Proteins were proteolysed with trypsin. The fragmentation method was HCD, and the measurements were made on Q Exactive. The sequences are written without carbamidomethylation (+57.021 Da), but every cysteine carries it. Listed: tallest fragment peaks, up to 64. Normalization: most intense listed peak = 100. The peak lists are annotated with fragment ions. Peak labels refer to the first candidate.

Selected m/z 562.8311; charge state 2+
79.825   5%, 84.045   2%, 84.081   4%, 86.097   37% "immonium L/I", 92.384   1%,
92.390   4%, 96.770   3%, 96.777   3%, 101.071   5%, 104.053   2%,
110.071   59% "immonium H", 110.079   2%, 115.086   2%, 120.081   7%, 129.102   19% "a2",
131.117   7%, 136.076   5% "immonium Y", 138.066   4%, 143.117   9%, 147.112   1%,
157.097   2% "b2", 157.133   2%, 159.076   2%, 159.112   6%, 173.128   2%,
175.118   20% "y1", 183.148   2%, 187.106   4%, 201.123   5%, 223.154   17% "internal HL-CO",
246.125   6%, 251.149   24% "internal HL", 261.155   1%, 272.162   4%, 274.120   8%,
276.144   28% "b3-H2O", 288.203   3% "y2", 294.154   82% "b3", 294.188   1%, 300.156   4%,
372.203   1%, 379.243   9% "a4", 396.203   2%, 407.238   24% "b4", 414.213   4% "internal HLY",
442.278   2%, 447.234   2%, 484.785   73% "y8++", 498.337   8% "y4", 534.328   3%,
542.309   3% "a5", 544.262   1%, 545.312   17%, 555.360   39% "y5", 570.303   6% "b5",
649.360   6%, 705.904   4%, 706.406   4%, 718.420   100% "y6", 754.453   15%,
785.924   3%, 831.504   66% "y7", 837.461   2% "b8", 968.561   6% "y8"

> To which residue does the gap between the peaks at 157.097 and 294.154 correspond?
Delta = 137.057; match: histidine (H) (residue mass 137.059).

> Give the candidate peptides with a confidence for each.
GVHLYGPLLR (confidence 99%)